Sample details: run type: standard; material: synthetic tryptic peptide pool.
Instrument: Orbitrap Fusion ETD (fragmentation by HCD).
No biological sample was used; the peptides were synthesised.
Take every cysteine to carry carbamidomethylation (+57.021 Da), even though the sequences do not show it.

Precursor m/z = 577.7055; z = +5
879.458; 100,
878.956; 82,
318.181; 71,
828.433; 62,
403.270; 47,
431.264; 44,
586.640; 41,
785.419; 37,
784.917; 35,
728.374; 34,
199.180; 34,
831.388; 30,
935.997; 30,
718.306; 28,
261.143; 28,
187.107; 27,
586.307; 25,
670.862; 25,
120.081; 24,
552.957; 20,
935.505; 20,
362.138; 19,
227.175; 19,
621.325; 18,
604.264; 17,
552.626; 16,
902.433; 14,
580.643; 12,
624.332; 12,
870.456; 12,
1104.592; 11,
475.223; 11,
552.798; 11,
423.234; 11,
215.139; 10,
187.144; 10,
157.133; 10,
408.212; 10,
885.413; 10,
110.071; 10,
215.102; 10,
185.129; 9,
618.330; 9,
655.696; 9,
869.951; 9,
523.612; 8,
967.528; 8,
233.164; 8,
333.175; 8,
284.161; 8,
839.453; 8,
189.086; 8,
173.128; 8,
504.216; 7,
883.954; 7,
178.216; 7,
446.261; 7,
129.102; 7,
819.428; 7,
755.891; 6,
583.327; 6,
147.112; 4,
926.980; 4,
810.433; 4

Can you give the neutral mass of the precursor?
The value is 2883.491 Da, the product of (m/z − 1.00728) and 5.

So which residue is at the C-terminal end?
That is lysine (K).

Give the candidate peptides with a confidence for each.
DVM[Oxidation]LENLALLTSLDVHHQKQHLGEK (99%)

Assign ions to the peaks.
- 110.071: H immonium
- 129.102: y(1)-H2O
- 147.112: y(1)
- 157.133: int LA-CO
- 185.129: int LA
- 187.107: a(2)
- 187.144: int LT-CO
- 189.086: int TS
- 199.180: int LL-CO
- 215.102: b(2)
- 215.139: int LT
- 227.175: int LL
- 333.175: y(3)
- 362.138: b(3)
- 446.261: y(4)
- 475.223: b(4)
- 504.216: int M[Oxidation]LEN
- 523.612: y(13)^3
- 552.626: y(14)^3
- 552.798: y(9)^2
- 552.957: y(14)^3 M+1
- 583.327: y(5)
- 586.307: y(15)^3
- 586.640: y(15)^3 M+1
- 604.264: b(5)
- 621.325: y(10)^2
- 670.862: y(11)^2
- 718.306: b(6)
- 728.374: y(12)^2
- 784.917: y(13)^2
- 785.419: y(13)^2 M+1
- 819.428: y(14)-H2O^2
- 828.433: y(14)^2
- 831.388: b(7)
- 869.951: y(15)-H2O^2
- 870.456: b(23)^3
- 878.956: y(15)^2
- 879.458: y(15)^2 M+1
- 885.413: b(8)-NH3
- 902.433: b(8)
- 926.980: y(16)-NH3^2
- 935.505: y(16)^2
- 935.997: y(16)^2 M+1
- 967.528: y(8)
- 1104.592: y(9)

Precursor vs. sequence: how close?
The computed m/z is 577.7055; the error is therefore -0.1 ppm.